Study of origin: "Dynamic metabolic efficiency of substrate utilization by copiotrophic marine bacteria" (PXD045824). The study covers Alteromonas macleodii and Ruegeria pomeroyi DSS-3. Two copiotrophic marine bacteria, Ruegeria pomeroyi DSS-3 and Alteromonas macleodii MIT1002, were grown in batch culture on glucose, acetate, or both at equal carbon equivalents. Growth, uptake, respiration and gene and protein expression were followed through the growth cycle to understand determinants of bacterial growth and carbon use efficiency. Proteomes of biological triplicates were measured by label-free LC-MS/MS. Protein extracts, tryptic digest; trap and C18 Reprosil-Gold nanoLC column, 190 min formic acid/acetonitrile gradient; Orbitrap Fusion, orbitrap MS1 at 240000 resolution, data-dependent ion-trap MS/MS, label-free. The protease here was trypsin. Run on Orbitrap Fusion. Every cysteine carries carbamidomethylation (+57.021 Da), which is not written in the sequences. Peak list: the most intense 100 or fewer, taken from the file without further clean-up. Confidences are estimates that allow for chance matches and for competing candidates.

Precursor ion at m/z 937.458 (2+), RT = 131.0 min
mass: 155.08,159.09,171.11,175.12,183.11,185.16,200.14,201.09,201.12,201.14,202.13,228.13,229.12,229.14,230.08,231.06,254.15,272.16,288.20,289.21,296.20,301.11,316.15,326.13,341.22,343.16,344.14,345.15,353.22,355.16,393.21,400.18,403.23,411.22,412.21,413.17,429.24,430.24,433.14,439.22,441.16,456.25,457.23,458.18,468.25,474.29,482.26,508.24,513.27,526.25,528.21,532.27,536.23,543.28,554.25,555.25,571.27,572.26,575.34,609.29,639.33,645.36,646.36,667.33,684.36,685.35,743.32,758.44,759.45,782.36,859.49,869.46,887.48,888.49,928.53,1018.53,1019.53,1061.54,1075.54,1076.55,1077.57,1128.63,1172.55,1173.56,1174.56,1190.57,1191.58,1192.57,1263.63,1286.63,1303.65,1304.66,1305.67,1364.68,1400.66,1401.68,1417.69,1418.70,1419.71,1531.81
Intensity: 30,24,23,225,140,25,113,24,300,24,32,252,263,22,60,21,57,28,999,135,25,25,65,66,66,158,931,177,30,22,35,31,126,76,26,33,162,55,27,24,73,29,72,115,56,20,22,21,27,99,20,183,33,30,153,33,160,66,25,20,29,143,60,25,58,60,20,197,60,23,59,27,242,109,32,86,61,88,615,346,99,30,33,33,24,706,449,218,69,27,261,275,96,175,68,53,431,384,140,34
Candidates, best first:
  LDDINLDGMELIEDIR [0.90]
Modified residues: none; Share of listed intensity explained: 83%; Taxon: Ruegeria pomeroyi; Precursor neutral mass: 1872.901 Da; Order not fixed by the main ion series: L1-D2
Interpreted peaks:
| m/z | ion |
|---|---|
| 175.12 | y1 |
| 288.20 | y2 |
| 403.23 | y3 |
| 532.27 | y4 |
| 645.36 | y5 |
| 758.44 | y6 |
| 887.48 | y7 |
| 1018.53 | y8 |
| 1075.54 | y9 |
| 1190.57 | y10 |
| 1303.65 | y11 |
| 1417.69 | y12 |
| 229.12 | b2 |
| 344.14 | b3 |
| 457.23 | b4 |
| 571.27 | b5 |
| 684.36 | b6 |
| 1172.55 | y10-H2O |
| 1286.63 | y11-NH3 |
| 1400.66 | y12-NH3 |
| 326.13 | b3-H2O |
| 439.22 | b4-H2O |
| 554.25 | b5-NH3 |
| 667.33 | b6-NH3 |
| 782.36 | b7-NH3 |
| 201.12 | a2 |
| 316.15 | a3 |
| 429.24 | a4 |
| 543.28 | a5 |
| 200.14 | IN-CO internal |
| 228.13 | IN internal |
| 231.06 | DD internal |
| 341.22 | INL internal |
| 343.16 | DIN internal |
| 400.18 | NLDG internal |
| 433.14 | DGME internal |
| 456.25 | DINL internal |
| 201.14 | IN-CO internal 13C |
| 202.13 | a2 13C |
| 229.14 | IN internal 13C |
| 289.21 | y2 13C |
| 345.15 | b3 13C |
| 430.24 | a4 13C |
| 555.25 | b5-NH3 13C |
| 646.36 | y5 13C |
| 759.45 | y6 13C |
| 888.49 | y7 13C |
| 1019.53 | y8 13C |
| 1076.55 | y9 13C |
| 1173.56 | y10-H2O 13C |
| 1174.56 | y10-H2O 13C2 |
| 1191.58 | y10 13C |
| 1192.57 | y10 13C2 |
| 1304.66 | y11 13C |
| 1305.67 | y11 13C2 |
| 1418.70 | y12 13C |
| 1419.71 | y12 13C2 |